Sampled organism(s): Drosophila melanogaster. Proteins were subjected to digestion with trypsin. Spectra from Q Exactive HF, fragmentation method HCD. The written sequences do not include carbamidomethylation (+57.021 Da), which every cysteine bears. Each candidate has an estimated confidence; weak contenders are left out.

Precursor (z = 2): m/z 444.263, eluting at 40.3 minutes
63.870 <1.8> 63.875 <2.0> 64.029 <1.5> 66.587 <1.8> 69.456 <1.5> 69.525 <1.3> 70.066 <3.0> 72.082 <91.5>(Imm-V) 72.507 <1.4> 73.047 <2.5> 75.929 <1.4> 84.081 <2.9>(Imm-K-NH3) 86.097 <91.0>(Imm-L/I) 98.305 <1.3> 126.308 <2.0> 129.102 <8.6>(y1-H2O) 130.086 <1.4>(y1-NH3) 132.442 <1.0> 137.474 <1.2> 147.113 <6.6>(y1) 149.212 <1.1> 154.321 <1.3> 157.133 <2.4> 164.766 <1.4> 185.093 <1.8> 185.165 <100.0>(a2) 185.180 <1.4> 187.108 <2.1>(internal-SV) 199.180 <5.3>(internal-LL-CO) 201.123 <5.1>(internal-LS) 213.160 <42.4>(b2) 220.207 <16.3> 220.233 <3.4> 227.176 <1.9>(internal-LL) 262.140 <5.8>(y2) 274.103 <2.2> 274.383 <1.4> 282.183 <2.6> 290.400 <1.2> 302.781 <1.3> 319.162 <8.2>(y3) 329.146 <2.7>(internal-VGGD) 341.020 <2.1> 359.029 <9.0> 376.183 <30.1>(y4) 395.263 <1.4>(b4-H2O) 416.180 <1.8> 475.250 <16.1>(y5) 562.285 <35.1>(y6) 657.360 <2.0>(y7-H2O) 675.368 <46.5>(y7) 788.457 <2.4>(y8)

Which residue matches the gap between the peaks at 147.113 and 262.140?
Peak-to-peak difference 115.027; matches aspartate (D), residue mass 115.027.

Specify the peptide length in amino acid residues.
Peptide length = 9 residues.

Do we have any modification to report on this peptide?
No, there is none to report.

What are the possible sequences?
VLLSVGGDK - 0.99

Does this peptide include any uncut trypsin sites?
None were missed.

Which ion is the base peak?
Ion a2 is the peak at m/z 185.165: the first 2 residues (VL), charge 1+, minus CO.

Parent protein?
Chitinase-like protein Idgf4 (Idgf4, Q9W303), residues 104 to 112 (shared; other genes: 1).